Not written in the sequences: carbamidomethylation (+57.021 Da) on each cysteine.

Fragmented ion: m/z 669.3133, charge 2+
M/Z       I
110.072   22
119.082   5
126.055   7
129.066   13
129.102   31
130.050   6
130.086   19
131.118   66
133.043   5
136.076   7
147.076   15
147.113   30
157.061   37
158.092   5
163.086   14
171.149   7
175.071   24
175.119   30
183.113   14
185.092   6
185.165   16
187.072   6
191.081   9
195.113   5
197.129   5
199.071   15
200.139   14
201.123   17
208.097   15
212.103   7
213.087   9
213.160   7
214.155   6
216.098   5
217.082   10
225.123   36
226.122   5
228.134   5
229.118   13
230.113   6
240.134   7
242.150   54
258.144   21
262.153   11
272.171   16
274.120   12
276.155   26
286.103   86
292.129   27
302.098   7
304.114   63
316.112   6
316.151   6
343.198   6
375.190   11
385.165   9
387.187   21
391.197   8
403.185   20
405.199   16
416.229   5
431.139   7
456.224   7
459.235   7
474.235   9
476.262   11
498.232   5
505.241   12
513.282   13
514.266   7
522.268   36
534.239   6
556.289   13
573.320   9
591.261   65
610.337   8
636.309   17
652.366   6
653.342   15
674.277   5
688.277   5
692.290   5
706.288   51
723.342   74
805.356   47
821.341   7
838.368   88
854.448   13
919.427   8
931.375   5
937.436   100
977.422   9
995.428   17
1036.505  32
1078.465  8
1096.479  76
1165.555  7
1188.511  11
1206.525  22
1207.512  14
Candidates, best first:
- IQTW(kyn)VDGEEEK, probability 90%
Modifications: oxidation to kynurenine on W4
Calculated mass: 1336.6147 Da
Mass error: -2.0 ppm
Cleavages seen: 9 of 10
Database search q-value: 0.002
Precursor neutral mass: 1336.612 Da
Residues whose order the peaks leave open: I1-Q2
Peak assignments: 129.102 (y1-H2O), 130.086 (y1-NH3), 147.113 (y1), 214.155 (a2), 225.123 (b2-NH3), 242.150 (b2), 258.144 (y2-H2O), 276.155 (y2), 302.098 (DGE internal), 316.112 (GEE internal), 343.198 (b3), 387.187 (y3-H2O), 391.197 (TW(kyn)V internal), 403.185 (y7^2), 405.199 (y3), 431.139 (DGEE internal), 534.239 (y4), 591.261 (y5), 688.277 (y6-H2O), 706.288 (y6), 805.356 (y7), 977.422 (y8-H2O), 995.428 (y8), 1078.465 (y9-H2O), 1096.479 (y9), 1206.525 (y10-H2O), 1207.512 (y10-NH3)

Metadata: Species listed for the study: Spodoptera frugiperda and Trichoplusia ni. Experimental condition: strain: Sf21; material: cells; extract: tryptic peptides, high pH reversed-phase prefractionated; method: MaxQuant Andromeda peak list, HCD FTMS. The sample was digested using trypsin. Fragments with a clear isotope pattern were recalculated as singly charged ions.